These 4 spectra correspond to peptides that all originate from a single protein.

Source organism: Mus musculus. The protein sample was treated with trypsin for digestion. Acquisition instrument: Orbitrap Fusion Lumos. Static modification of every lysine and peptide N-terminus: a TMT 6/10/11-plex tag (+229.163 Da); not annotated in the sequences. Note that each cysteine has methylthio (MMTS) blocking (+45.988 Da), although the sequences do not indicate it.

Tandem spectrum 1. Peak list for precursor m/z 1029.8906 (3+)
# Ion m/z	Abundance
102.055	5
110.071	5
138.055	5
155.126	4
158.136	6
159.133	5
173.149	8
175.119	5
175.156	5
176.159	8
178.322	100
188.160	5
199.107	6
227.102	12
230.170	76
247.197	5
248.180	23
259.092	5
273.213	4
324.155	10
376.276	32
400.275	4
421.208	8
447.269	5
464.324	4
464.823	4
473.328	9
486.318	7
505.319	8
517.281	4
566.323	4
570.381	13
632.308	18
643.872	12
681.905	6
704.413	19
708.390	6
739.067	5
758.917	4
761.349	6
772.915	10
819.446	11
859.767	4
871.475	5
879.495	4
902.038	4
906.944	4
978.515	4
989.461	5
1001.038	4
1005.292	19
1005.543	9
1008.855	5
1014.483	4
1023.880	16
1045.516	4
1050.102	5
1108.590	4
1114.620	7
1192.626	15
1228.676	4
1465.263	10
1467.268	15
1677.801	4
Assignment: GTEDEVEKYSESVKDAQEK (99%)
Identified fragments: y1 376.276, y2 505.319, y4 704.413, y5 819.446, y8(2+) 681.905, y11(2+) 871.475, y12(2+) 1050.102, y13(2+) 1114.620, y15(2+) 1228.676, b3 517.281, b4 632.308, b5 761.349, b7 989.461, b12(2+) 906.944, b15(2+) 1192.626, parent-18(3+) 1023.880, imm. E 102.055, whole tag 230.170

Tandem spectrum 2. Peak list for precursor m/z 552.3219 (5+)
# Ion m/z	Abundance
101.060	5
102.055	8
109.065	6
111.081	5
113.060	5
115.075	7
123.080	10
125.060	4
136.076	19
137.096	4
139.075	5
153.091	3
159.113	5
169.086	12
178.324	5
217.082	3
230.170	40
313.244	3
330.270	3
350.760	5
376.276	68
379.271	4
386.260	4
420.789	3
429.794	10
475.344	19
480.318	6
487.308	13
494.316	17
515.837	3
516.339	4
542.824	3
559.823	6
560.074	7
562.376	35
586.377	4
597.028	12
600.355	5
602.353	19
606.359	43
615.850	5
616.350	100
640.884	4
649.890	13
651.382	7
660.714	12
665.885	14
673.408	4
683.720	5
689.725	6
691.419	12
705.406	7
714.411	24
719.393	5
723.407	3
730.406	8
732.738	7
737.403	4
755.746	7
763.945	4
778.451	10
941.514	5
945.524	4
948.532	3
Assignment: LKGTEDEVEKYSESVK (99%)
Identified fragments: y1 376.276, y2 475.344, y3 562.376, y4 691.419, y5 778.451, y6 941.514, y7(2+) 649.890, y8(2+) 714.411, y9(2+) 763.945, b2(2+) 350.760, b3(2+) 379.271, b4(2+) 429.794, b5(2+) 494.316, b7(2+) 616.350, b8(2+) 665.885, b9(2+) 730.406, b10(3+) 606.359, b11(3+) 660.714, b12(3+) 689.725, b13(3+) 732.738, y4-18 673.408, y7-18(2+) 640.884, y8-18(2+) 705.406, b4-18(2+) 420.789, b6-18(2+) 542.824, int SE 217.082, int EK 487.308, int KGT 516.339, int VEK 586.377, int EKYS 737.403, imm. E 102.055, imm. Y 136.076, whole tag 230.170

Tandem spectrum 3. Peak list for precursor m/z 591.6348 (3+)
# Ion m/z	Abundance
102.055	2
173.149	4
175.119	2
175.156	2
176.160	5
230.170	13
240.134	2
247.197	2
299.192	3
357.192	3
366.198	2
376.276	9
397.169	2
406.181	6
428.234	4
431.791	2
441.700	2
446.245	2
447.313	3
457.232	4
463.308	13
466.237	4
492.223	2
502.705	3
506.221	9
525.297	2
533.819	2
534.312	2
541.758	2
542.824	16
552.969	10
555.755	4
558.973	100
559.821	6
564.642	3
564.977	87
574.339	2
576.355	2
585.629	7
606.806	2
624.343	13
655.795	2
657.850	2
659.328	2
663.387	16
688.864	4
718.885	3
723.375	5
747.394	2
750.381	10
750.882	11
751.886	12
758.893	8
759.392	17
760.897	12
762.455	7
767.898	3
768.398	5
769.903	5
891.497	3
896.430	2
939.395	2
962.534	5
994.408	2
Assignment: S[Phospho]EERAEVAESK (99%)
Identified fragments: y1 376.276, y2 463.308, y4 663.387, y5 762.455, y6 891.497, y7 962.534, y8(2+) 559.821, y9(2+) 624.343, y10(2+) 688.864, b1 397.169, b4(2+) 406.181, b5(2+) 441.700, b6(2+) 506.221, b7(2+) 555.755, b9(2+) 655.795, y3-18 574.339, b2-98 428.234, b4-98(2+) 357.192, b6-17 994.408, b6-98(2+) 457.232, b9-98(2+) 606.806, parent-98(3+) 558.973, parent-18(3+) 585.629, imm. E 102.055, whole tag 230.170

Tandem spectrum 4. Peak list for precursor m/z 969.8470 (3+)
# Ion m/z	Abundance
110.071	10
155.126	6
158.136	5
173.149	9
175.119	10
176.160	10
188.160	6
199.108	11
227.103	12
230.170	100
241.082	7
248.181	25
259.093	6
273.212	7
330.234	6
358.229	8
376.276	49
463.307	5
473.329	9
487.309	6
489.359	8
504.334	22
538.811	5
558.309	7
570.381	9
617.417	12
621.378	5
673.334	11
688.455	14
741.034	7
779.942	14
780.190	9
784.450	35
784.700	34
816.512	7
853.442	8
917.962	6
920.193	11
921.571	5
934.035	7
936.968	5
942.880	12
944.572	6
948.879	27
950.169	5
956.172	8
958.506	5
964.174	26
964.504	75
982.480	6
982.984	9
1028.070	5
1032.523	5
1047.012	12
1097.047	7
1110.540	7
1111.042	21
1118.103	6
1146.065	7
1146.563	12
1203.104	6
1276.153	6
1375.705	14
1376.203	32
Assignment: QAEDRCKQLEEEQQALQK (99%)
Identified fragments: y1 376.276, y2 504.334, y3 617.417, y4 688.455, y5 816.512, y6 944.572, y14(2+) 1118.103, b1 358.229, b3 558.309, b4 673.334, b10(2+) 853.442, b11(2+) 917.962, b12(2+) 982.480, b14(2+) 1110.540, b15(2+) 1146.065, y2-17 487.309, a1 330.234, parent-17(3+) 964.174, whole tag 230.170, parent-17(3+)+i 964.504, b12(2+)+i 982.984, b15(2+)+i 1146.563

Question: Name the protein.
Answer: Tropomyosin beta chain (Tpm2, P58774).

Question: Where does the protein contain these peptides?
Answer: QAEDRCKQLEEEQQALQK (31-48), LKGTEDEVEKYSESVK (50-65), GTEDEVEKYSESVKDAQEK (52-70), SEERAEVAESK (179-189).

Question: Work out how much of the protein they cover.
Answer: They account for 50 of the protein's 284 residues (18%).